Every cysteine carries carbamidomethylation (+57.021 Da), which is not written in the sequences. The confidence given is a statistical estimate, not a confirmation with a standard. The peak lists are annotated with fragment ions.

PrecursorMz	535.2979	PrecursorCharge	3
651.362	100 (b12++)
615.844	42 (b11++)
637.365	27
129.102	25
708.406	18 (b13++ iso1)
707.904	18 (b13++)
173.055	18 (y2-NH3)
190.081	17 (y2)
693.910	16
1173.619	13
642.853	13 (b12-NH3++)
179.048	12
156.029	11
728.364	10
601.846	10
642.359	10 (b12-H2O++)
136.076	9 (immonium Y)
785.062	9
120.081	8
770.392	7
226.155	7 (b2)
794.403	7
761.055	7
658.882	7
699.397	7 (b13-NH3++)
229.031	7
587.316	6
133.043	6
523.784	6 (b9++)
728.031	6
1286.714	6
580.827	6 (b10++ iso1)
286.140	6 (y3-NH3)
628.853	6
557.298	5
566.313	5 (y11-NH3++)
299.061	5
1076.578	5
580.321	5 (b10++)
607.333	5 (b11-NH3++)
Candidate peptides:
1) KPETTYAVRLAALNG (very strong)
Mass error: -0.7 ppm
Explained intensity: 57%
Bonds covered: 6 of 14
Source protein: Neural cell adhesion molecule 1 (NCAM1, P13591)
Position in protein: 577-591
Protein's organism: Homo sapiens
Order not shown by the fragments: K1-P2, E3-R9, N14-G15

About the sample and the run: The analysed material came from Homo sapiens. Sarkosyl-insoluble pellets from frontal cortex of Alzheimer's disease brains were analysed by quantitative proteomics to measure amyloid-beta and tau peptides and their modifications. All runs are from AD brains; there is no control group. Recorded for this sample: material: frontal cortex; clinical group: Alzheimer's disease. The protease here was Lys-N. MS2 spectra: HCD, acquired on Orbitrap Eclipse.